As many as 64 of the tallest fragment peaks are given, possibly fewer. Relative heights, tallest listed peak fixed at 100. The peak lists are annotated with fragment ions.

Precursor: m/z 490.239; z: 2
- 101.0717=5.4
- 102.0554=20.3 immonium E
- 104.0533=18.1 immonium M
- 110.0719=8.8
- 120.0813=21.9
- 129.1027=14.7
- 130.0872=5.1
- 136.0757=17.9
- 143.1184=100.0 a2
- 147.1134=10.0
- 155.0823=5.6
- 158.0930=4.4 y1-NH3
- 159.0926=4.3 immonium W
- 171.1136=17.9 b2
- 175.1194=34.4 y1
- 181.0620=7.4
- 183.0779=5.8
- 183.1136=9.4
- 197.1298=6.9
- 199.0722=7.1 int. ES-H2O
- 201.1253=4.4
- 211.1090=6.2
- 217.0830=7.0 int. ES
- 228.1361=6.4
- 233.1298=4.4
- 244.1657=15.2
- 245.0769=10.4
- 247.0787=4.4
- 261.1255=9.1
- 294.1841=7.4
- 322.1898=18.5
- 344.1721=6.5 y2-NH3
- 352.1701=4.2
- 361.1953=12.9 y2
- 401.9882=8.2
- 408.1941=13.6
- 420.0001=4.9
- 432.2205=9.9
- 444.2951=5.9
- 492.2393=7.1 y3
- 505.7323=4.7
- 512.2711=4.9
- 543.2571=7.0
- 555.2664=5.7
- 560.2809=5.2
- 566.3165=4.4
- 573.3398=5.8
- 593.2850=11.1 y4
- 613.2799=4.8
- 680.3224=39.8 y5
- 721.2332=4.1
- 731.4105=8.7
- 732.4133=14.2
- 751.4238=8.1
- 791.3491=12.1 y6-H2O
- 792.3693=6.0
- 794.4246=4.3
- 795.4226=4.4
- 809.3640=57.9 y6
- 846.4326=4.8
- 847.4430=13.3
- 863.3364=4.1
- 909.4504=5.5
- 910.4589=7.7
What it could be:
  GIESTMWR	0.99
Mods: none
Elemental formula: C42H66N12O13S
Protein: Mitochondrial 2-oxodicarboxylate carrier 2 (ODC2, Q99297)
Residues: 175-182
Organism: Saccharomyces cerevisiae
Observed mass: 978.463 Da
Order not fixed by the main ion series: G1-I2

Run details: The sample is from Saccharomyces cerevisiae. Sample conditions: material: mitochondria; genotype: wild type; method: Orbitrap Exploris 480, DDA positive mode. Digestion enzyme: trypsin. Fragmentation used: HCD.